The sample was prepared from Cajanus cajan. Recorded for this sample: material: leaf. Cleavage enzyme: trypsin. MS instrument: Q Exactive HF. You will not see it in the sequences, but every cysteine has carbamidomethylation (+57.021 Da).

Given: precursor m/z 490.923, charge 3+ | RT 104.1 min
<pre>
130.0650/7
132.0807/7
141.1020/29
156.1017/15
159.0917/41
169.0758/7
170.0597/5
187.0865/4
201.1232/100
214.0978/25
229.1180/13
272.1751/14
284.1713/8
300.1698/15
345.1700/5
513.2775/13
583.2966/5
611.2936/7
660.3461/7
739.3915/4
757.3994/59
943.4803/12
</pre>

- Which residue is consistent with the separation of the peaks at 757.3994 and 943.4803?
  They sit 186.0809 apart, and that matches tryptophan (W) (residue mass 186.0793).

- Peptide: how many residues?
  Peptide length = 11 residues.

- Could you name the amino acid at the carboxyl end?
  Lysine, written K.

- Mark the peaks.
  - y2, 284.17
- y4, 513.28
- y5, 660.35
- y6, 757.40
- y7, 943.48
- b2, 229.12
- y6-H2O, 739.39
- a2, 201.12
- internal IW-CO, 272.18
- internal IW, 300.17
- internal PFTQH, 611.29
- imm W, 159.09

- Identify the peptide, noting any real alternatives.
  1. DIIWWPFTQHK, 0.99

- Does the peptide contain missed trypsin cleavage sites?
  Missed sites: 0.

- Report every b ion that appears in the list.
  b2.